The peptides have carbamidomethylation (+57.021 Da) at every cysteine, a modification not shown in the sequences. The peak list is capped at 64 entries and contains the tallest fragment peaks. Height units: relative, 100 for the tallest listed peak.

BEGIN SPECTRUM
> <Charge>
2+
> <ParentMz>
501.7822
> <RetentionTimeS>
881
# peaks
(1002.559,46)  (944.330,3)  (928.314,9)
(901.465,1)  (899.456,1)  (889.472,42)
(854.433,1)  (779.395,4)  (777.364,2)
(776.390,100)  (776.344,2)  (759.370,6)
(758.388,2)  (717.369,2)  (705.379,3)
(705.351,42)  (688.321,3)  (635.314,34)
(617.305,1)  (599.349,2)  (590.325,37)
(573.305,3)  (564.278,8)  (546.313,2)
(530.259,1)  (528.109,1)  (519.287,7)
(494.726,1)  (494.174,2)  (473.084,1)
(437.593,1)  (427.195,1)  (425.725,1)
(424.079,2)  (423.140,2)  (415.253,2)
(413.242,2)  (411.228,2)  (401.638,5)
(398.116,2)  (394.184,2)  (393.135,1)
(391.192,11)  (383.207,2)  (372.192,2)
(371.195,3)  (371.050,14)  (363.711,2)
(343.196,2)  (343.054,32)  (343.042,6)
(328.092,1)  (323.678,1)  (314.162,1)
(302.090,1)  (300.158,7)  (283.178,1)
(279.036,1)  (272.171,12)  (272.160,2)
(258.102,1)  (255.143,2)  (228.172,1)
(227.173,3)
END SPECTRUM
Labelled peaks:
* 391.192 = y3 +TDR
* 519.287 = y4 +K
* 590.325 = y5 +A
* 705.351 = y6 +D
* 776.390 = y7 +A
* 889.472 = y8 +L
* 227.173 = b2 +IL
* 413.242 = b4 +AD
* 688.321 = y6-NH3
* 1002.559 = p
* 371.195 = LADA internal
Interpretation: ILADAKTDR
P(correct): 0.99
PTMs: none; Molecular formula: C42H75N13O15; Matched intensity: 59%; Bonds covered: 6 of 8; Taxon: Caulobacter vibrioides; Order not fixed by the main ion series: T7-R9

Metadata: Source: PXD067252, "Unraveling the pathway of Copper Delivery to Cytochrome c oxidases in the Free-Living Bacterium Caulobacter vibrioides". The sample originates from Caulobacter vibrioides NA1000. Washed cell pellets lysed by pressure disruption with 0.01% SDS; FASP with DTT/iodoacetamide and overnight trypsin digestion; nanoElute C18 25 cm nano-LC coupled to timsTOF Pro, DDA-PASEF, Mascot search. Recorded for this sample: strain: NA1000; material: whole cells. Protease used: trypsin. MS used: timsTOF Pro.